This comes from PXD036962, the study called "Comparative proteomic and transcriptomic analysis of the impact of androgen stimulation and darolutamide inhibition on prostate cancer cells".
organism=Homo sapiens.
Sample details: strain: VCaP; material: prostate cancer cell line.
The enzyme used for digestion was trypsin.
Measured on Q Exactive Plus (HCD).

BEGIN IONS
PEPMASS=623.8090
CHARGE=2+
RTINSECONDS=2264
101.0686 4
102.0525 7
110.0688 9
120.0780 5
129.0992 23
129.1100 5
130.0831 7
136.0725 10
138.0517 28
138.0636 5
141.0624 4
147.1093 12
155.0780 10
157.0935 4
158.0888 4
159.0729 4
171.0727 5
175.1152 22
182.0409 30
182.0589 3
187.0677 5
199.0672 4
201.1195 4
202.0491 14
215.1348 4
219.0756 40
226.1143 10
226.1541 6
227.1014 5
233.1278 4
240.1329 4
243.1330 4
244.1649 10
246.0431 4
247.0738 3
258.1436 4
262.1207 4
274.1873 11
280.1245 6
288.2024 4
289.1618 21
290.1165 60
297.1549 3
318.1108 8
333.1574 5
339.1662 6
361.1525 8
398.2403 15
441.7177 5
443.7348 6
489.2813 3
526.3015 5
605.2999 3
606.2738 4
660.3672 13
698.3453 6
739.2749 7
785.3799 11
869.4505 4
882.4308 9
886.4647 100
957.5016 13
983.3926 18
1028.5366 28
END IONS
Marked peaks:
m/z 274.1873: y2 +VR
m/z 660.3672: y6
m/z 886.4647: y8 +PE
m/z 443.7348: y8^2
m/z 957.5016: y9 +A
m/z 1028.5366: y10 +A
m/z 290.1165: b3 +AM(+15.99)A
m/z 361.1525: b4 +A
m/z 297.1549: b4-CH4SO
m/z 262.1207: a3
m/z 333.1574: a4
m/z 227.1014: internal-PE
m/z 240.1329: internal-AAP
m/z 243.1330: internal-LE
m/z 258.1436: internal-SGL
Best match: AM(+15.99)AAPESGLEVR
Estimated probability: 90%
Modified residues: oxidation on M2
Formula: C51H87N15O19S
Monoisotopic mass: 1245.6023 Da
Error: +0.9 ppm
Share of listed intensity explained: 38%
Cleavages seen: 5 of 11
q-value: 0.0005
Stretches of unproven order: A1-M2, P5-E6, S7-E10, V11-R12